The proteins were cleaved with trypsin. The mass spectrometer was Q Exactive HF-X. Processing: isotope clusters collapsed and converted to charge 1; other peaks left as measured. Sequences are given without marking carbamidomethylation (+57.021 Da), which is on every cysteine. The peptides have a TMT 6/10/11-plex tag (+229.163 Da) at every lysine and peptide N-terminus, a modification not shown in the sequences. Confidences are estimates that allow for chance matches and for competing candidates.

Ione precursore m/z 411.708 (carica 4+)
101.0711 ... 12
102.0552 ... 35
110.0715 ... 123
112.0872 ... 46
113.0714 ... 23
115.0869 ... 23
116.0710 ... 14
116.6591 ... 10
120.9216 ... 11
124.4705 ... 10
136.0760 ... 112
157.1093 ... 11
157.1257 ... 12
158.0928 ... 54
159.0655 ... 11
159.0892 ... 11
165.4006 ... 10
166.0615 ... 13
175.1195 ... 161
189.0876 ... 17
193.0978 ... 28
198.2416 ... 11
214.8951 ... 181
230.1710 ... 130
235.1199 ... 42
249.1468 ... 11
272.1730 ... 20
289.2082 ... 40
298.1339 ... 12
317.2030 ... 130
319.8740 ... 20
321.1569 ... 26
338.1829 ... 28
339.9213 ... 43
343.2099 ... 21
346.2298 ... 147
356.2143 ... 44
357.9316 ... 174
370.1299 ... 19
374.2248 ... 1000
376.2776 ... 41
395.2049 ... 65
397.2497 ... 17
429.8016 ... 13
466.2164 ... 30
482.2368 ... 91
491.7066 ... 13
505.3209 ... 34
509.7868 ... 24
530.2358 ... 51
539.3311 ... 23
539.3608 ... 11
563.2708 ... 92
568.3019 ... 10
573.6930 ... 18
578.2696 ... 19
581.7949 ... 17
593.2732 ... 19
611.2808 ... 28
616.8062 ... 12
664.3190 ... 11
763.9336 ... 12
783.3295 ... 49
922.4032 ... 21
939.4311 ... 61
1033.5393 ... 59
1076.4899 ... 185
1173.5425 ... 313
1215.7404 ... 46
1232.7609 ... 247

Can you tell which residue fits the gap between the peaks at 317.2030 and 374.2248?
The separation is 57.0218, consistent with glycine (G) at residue mass 57.0215.

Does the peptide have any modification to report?
Modifications to report: none.

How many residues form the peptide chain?
Number of residues: 13.

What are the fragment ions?
y(1) +R = 175.1195; y(2) +Y = 338.1829; y(3) +G = 395.2049; y(4) +S = 482.2368; y(5) +E = 611.2808; y(7) +GD = 783.3295; y(8) +R = 939.4311; y(9) +H = 1076.4899; y(10) +P = 1173.5425; y(12)^2 +GP = 664.3190; b(1) +S = 317.2030; b(2) +G = 374.2248; b(8) = 1033.5393; b(9)^2 +E = 581.7949; y(1)-H2O = 157.1093; y(1)-NH3 = 158.0928; y(2)-NH3 = 321.1569; y(5)-H2O = 593.2732; y(8)-NH3 = 922.4032; y(9)-NH3^2 = 530.2358; y(10)-H2O^2 = 578.2696; b(2)-H2O = 356.2143; a(1) = 289.2082; a(2) = 346.2298; PH internal = 235.1199; HRGD internal = 466.2164; PHRGD internal = 563.2708; imm E = 102.0552; imm H = 110.0715; imm R-NH3 = 112.0872; imm Y = 136.0760; cleaved tag = 230.1710

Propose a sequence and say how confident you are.
SGPPHRGDESGYR
Certainty: 99%

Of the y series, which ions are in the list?
y1, y2, y3, y4, y5, y7, y8, y9, y10 and y12.

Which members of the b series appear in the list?
b1, b2, b8 and b9.